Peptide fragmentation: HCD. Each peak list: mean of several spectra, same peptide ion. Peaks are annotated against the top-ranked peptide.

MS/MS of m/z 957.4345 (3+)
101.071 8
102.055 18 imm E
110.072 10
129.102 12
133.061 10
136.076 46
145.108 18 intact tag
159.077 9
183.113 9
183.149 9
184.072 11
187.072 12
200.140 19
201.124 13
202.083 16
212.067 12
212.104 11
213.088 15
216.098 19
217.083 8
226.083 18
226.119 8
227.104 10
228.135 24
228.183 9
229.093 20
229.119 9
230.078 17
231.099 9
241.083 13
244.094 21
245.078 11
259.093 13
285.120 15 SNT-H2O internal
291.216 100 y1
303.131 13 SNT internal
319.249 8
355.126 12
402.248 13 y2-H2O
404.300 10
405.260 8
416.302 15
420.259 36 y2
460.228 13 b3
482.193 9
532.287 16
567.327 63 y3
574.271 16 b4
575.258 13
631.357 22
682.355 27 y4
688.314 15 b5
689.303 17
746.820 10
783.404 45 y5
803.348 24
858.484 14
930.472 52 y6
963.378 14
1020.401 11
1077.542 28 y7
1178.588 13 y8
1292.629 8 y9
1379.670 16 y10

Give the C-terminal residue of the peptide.
That is lysine (K).

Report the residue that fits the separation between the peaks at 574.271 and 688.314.
The spacing comes out at 114.043. That corresponds to asparagine (N), residue mass 114.043.

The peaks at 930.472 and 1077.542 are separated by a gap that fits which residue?
Between the peaks lies a gap of 147.070, matching phenylalanine (F), for which the residue mass is 147.068.

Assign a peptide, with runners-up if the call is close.
* [iTRAQ4plex]-SNNNNNC[Carbamidomethyl]GSSANISNTFFTDFEK[iTRAQ4plex] [almost certain, 99%]

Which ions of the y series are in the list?
y1, y2, y3, y4, y5, y6, y7, y8, y9 and y10.

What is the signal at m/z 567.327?
Peak m/z 567.327 -> y3: the last 3 residues (FEK), charge 1+.

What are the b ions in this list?
b3, b4 and b5.